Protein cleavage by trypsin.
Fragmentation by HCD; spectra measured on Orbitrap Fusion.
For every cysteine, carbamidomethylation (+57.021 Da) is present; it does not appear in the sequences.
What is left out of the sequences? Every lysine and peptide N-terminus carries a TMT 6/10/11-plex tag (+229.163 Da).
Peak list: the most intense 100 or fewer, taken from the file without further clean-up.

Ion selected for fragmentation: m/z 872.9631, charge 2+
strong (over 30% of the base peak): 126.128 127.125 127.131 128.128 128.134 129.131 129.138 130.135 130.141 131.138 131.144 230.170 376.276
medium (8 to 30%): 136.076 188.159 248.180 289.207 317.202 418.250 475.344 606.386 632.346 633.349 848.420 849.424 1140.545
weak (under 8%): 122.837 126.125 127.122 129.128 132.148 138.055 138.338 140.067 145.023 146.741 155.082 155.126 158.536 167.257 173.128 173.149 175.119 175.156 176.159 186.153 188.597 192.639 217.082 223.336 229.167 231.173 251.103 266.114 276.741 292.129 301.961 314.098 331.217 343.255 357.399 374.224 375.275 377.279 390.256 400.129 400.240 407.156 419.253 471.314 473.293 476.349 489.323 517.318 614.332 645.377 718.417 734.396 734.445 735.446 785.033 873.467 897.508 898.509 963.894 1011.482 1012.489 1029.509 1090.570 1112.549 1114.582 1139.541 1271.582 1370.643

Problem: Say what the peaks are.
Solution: {"376.276": "y1 +K", "475.344": "y2 +V", "606.386": "y3 +M", "734.445": "y4 +Q", "897.508": "y5 +Y", "317.202": "b1 +S", "418.250": "b2 +T", "517.318": "b3 +V", "632.346": "b4 +D", "848.420": "b6 +TD", "1011.482": "b7 +Y", "1139.541": "b8 +Q", "400.240": "b2-H2O", "614.332": "b4-H2O", "289.207": "a1", "390.256": "a2", "489.323": "a3", "217.082": "int. DT", "292.129": "int. YQ", "407.156": "int. DYQ", "136.076": "imm(Y)", "230.170": "intact tag", "126.125": "reporter ion", "126.128": "reporter ion", "127.122": "reporter ion", "127.125": "reporter ion", "127.131": "reporter ion", "128.128": "reporter ion", "128.134": "reporter ion", "129.128": "reporter ion", "129.131": "reporter ion", "129.138": "reporter ion", "130.135": "reporter ion", "130.141": "reporter ion", "131.138": "reporter ion", "131.144": "reporter ion", "132.148": "reporter ion M+1", "231.173": "intact tag M+1", "377.279": "y1 M+1", "419.253": "b2 M+1", "476.349": "y2 M+1", "633.349": "b4 M+1", "849.424": "b6 M+1", "898.509": "y5 M+1", "1012.489": "b7 M+1"}

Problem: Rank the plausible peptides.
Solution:
1. STVDTDYQMVK - firm, 99%